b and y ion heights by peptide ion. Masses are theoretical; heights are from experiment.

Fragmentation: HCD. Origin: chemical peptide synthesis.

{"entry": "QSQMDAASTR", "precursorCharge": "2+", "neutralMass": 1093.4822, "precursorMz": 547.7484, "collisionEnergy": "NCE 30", "data": [[175.119, 14, "y1"], [216.098, 22, "b2"], [276.167, 3, "y2"], [344.156, 4, "b3"], [363.199, 32, "y3"], [434.236, 44, "y4"], [440.203, 3, "y8(2+)"], [483.719, 3, "y9(2+)"], [505.273, 69, "y5"], [620.300, 100, "y6"], [751.340, 78, "y7"], [879.399, 47, "y8"], [966.431, 21, "y9"]]}

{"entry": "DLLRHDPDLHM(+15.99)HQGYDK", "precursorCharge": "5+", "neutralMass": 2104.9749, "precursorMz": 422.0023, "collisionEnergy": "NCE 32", "data": [[147.113, 82, "y1"], [213.105, 4, "y3(2+)"], [229.118, 30, "b2"], [262.140, 77, "y2"], [305.645, 4, "y5(2+)"], [318.185, 30, "b5(2+)"], [344.484, 11, "y8(3+)"], [374.175, 24, "y6(2+)"], [375.698, 55, "b6(2+)"], [382.178, 27, "y9(3+)"], [424.225, 37, "b7(2+)"], [425.203, 26, "y3"], [447.692, 6, "y7(2+)"], [452.872, 16, "y11(3+)"], [481.738, 72, "b8(2+)"], [482.225, 100, "y4"], [498.303, 26, "b4"], [516.222, 30, "y8(2+)"], [538.280, 4, "b9(2+)"], [572.764, 15, "y9(2+)"], [606.810, 6, "b10(2+)"], [610.283, 28, "y5"], [630.277, 14, "y10(2+)"], [635.362, 33, "b5"], [678.804, 16, "y11(2+)"], [680.327, 4, "b11(2+)"], [747.342, 33, "y6"], [750.389, 55, "b6"], [847.442, 23, "b7"], [962.469, 14, "b8"], [1031.436, 4, "y8"], [1075.553, 11, "b9"]]}

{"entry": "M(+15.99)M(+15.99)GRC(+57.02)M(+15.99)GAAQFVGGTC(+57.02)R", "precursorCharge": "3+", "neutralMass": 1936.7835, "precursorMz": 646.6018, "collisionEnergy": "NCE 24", "data": [[175.119, 2, "y1"], [295.078, 3, "b2"], [325.158, 4, "y6(2+)"], [398.692, 5, "y7(2+)"], [436.197, 2, "y3"], [436.648, 5, "b7(2+)"], [462.721, 8, "y8(2+)"], [472.166, 32, "b8(2+)"], [493.219, 12, "y4"], [498.240, 2, "y9(2+)"], [507.685, 27, "b9(2+)"], [550.240, 100, "y5"], [571.714, 74, "b10(2+)"], [645.248, 71, "b11(2+)"], [649.309, 66, "y6"], [694.783, 23, "b12(2+)"], [723.293, 7, "b13(2+)"], [796.377, 48, "y7"], [822.364, 9, "y15(2+)"], [872.288, 3, "b7"], [895.881, 2, "y16(2+)"], [924.436, 16, "y8"], [943.325, 8, "b8"], [995.473, 14, "y9"], [1014.362, 14, "b9"], [1142.421, 7, "b10"], [1289.489, 3, "b11"]]}

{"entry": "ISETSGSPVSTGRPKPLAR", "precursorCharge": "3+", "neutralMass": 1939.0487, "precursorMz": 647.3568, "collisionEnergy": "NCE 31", "data": [[175.119, 6, "y1"], [201.123, 18, "b2"], [431.214, 3, "b4"], [541.825, 5, "y10(2+)"], [639.886, 56, "y12(2+)"], [681.441, 4, "y6"], [683.402, 13, "y13(2+)"], [711.912, 60, "y14(2+)"], [755.428, 91, "y15(2+)"], [805.952, 100, "y16(2+)"], [870.474, 58, "y17(2+)"], [913.990, 87, "y18(2+)"]]}

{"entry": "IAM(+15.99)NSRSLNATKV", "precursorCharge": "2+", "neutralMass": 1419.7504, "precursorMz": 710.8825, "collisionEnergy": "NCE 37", "data": [[185.128, 42, "b2"], [246.181, 100, "y2"], [332.164, 5, "b3"], [347.229, 22, "y3"], [388.690, 5, "b7(2+)"], [418.266, 9, "y4"], [445.232, 5, "b8(2+)"], [446.207, 4, "b4"], [502.253, 18, "b9(2+)"], [532.309, 4, "y5"], [537.772, 6, "b10(2+)"], [618.822, 3, "y11(2+)"], [652.343, 4, "b12(2+)"], [654.340, 5, "y12(2+)"], [689.340, 7, "b6"], [732.425, 3, "y7"], [776.372, 10, "b7"], [888.526, 3, "y8"], [889.456, 13, "b8"], [975.558, 8, "y9"], [1003.499, 22, "b9"], [1074.536, 27, "b10"], [1089.601, 12, "y10"], [1175.584, 33, "b11"], [1236.636, 3, "y11"]]}

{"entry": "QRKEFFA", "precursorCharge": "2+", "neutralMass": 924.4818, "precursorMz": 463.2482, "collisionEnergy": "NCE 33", "data": [[237.123, 64, "y2"], [271.656, 4, "b4(2+)"], [285.167, 15, "b2"], [345.190, 30, "b5(2+)"], [413.262, 23, "b3"], [418.724, 23, "b6(2+)"], [542.305, 85, "b4"], [641.329, 4, "y5"], [689.373, 100, "b5"], [836.441, 13, "b6"]]}

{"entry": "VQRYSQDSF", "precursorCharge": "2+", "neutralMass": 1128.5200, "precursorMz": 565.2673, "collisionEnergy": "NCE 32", "data": [[166.086, 70, "y1"], [228.134, 10, "b2"], [253.118, 37, "y2"], [317.669, 3, "b5(2+)"], [368.145, 2, "y3"], [381.698, 4, "b6(2+)"], [384.235, 21, "b3"], [439.212, 20, "b7(2+)"], [451.704, 3, "y7(2+)"], [482.728, 5, "b8(2+)"], [547.299, 13, "b4"], [634.331, 22, "b5"], [762.389, 41, "b6"], [877.416, 100, "b7"], [902.400, 25, "y7"], [964.448, 35, "b8"], [1030.459, 12, "y8"]]}

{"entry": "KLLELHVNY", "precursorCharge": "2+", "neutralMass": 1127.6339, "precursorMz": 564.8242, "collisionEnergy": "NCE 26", "data": [[182.081, 8, "y1"], [242.186, 13, "b2"], [296.124, 45, "y2"], [355.270, 7, "b3"], [367.732, 17, "b6(2+)"], [395.193, 10, "y3"], [417.266, 15, "b7(2+)"], [474.287, 100, "b8(2+)"], [484.313, 9, "b4"], [532.251, 19, "y4"], [597.397, 12, "b5"], [645.336, 16, "y5"], [734.456, 31, "b6"], [774.378, 16, "y6"], [833.524, 58, "b7"], [887.462, 49, "y7"], [947.567, 3, "b8"], [1000.546, 35, "y8"]]}

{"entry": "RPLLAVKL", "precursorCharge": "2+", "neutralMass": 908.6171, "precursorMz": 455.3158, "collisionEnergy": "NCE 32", "data": [[132.102, 8, "y1"], [254.161, 1, "b2"], [260.197, 26, "y2"], [276.187, 2, "b5(2+)"], [359.265, 1, "y3"], [367.245, 2, "b3"], [389.769, 2, "b7(2+)"], [480.329, 12, "b4"], [551.366, 65, "b5"], [650.435, 100, "b6"], [778.530, 13, "b7"]]}